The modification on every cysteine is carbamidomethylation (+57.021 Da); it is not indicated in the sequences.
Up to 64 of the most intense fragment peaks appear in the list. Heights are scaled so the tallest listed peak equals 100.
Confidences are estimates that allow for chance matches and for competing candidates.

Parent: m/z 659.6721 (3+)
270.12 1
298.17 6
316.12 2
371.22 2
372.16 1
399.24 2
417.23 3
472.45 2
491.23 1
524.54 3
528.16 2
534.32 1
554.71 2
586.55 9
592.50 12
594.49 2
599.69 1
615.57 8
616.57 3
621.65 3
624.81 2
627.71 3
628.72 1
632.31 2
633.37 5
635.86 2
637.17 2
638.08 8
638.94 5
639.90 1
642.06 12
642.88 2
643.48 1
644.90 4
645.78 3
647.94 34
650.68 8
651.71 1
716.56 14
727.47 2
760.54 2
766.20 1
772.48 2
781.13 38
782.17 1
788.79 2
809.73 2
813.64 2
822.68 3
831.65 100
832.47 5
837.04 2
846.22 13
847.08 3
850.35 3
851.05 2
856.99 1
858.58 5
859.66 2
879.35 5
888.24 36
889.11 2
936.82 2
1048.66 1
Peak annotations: 594.49 is y(10)^2; 716.56 is y(12)^2 +DE; 781.13 is y(13)^2 +E; 831.65 is y(14)^2 +T; 888.24 is y(15)^2 +L; 592.50 is y(15)^3; 417.23 is b(4); 298.17 is b(3)-H2O
Best match: DSLTEDEELTVLSRELK
Confidence in the match: 90%
PTMs: none; Chemical formula: C83H141N21O34; Calculated monoisotopic mass: 1975.9950 Da; Precursor error: -0.3 ppm; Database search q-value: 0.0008; Organism: Bacillus subtilis; Measured neutral mass: 1975.994 Da

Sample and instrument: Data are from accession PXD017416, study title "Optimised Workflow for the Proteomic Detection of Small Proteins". The sample analysed here came from Bacillus subtilis subsp. subtilis str. 168. Recorded for this sample: strain: 168 trp+; material: cells; extract: Lys-C digest; method: LTQ Orbitrap Elite, CID. Ion dissociation was performed by CID. Low-resolution MS/MS; allow 0.5 m/z on fragment masses.